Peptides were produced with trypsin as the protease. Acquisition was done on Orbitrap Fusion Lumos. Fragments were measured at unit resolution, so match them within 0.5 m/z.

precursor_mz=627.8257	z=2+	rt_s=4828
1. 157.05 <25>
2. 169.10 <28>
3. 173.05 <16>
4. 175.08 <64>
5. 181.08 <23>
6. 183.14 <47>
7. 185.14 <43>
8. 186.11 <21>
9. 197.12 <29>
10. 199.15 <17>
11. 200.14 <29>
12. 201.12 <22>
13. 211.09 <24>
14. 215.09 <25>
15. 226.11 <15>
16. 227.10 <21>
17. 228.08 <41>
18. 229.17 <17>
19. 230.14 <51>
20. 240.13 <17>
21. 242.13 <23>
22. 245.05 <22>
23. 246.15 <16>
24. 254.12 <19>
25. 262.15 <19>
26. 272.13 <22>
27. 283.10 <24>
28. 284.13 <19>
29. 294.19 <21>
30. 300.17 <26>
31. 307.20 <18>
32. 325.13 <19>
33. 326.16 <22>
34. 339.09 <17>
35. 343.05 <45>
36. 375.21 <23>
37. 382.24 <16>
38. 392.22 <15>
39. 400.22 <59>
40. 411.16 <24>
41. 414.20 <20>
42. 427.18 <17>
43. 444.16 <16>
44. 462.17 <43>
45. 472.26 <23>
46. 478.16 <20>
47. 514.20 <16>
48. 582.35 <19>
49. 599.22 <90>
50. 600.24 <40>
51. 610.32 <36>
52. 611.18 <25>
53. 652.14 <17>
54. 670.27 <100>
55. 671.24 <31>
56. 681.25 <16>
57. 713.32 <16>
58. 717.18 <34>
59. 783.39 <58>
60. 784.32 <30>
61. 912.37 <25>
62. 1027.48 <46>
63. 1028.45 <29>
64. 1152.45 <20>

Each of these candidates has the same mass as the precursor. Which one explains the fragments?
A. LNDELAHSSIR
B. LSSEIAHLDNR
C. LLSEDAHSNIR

A - LNDELAHSSIR. b and y ions matched to peaks: 14 for A, 2 for B and 4 for C.

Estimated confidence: 0.99
Peak assignments: 670.27 = y6, 599.22 = y5, 175.08 = y1, 783.39 = y7, 1027.48 = y9, 343.05 = b3, 462.17 = y4, 228.08 = b2, 600.24 = y5 isotope, 671.24 = y6 isotope, 784.32 = y7 isotope, 1028.45 = y9 isotope, 200.14 = a2, 300.17 = y5++, 157.05 = y1-H2O, 912.37 = y8, 211.09 = b2-NH3, 375.21 = y3, 472.26 = b4, 325.13 = b3-H2O, 444.16 = a4 or y4-H2O, 514.20 = y9++, 392.22 = y7++